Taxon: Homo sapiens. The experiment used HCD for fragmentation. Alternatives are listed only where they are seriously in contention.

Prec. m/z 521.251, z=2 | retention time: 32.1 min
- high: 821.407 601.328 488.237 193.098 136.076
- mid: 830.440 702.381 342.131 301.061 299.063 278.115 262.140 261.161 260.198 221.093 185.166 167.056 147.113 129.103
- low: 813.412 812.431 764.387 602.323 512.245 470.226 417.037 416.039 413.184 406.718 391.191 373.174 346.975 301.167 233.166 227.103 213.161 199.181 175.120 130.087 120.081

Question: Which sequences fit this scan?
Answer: GYGYLPEDK - confident, 99%

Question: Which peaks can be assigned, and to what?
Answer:
* 147.113 = y1
* 262.140 = y2
* 488.237 = y4
* 601.328 = y5
* 301.167 = y5 2+
* 764.387 = y6
* 821.407 = y7
* 221.093 = b2
* 278.115 = b3
* 129.103 = y1-H2O
* 130.087 = y1-NH3
* 373.174 = y3-H2O
* 470.226 = y4-H2O
* 193.098 = a2
* 512.245 = p-H2O 2+
* 227.103 = internal PE
* 342.131 = internal PED
* 136.076 = imm. Y

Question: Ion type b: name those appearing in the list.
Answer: b2 and b3.